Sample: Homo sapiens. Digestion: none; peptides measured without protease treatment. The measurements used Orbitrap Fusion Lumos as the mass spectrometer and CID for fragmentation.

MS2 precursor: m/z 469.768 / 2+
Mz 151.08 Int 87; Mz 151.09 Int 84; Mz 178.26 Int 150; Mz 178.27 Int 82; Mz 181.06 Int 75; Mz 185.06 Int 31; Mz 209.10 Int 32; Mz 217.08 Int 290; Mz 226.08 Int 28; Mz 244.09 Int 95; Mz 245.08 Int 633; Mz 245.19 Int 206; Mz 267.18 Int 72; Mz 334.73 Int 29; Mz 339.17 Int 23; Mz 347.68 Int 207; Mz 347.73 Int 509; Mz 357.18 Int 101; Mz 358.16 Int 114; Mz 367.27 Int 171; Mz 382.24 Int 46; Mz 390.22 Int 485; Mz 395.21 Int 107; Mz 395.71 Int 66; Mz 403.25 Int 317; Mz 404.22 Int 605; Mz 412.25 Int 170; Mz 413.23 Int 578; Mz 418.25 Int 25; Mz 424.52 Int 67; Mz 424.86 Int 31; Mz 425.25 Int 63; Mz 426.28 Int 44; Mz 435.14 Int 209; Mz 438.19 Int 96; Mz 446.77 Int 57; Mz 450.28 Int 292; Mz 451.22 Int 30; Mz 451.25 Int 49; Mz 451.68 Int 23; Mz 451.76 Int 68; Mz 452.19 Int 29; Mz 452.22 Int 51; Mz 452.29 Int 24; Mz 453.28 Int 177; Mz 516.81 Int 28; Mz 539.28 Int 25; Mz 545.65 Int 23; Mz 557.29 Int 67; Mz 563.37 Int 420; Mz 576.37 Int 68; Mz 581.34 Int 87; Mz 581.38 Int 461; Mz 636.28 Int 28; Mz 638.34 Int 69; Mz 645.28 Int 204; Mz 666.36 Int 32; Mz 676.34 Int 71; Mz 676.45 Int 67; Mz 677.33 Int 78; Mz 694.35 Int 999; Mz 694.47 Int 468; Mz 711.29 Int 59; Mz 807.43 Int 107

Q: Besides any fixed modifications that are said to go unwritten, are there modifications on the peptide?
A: No, none to report.

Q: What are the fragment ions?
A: 245.19: y2, 382.24: y3, 453.28: y4, 581.38: y5, 694.47: y6, 347.73: y6^2, 412.25: y7^2, 245.08: b2, 358.16: b3, 557.29: b5, 694.35: b6, 347.68: b6^2, 807.43: b7, 404.22: b7^2, 403.25: y7-H2O^2, 539.28: b5-H2O, 676.34: b6-H2O, 677.33: b6-NH3, 339.17: b6-NH3^2, 395.21: b7-H2O^2, 395.71: b7-NH3^2, 217.08: a2, 666.36: a6, 209.10: int AH, 450.28: int IKAH

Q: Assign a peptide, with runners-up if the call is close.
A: DEIKAHLL
How sure: very strong, 99%
Other contenders: none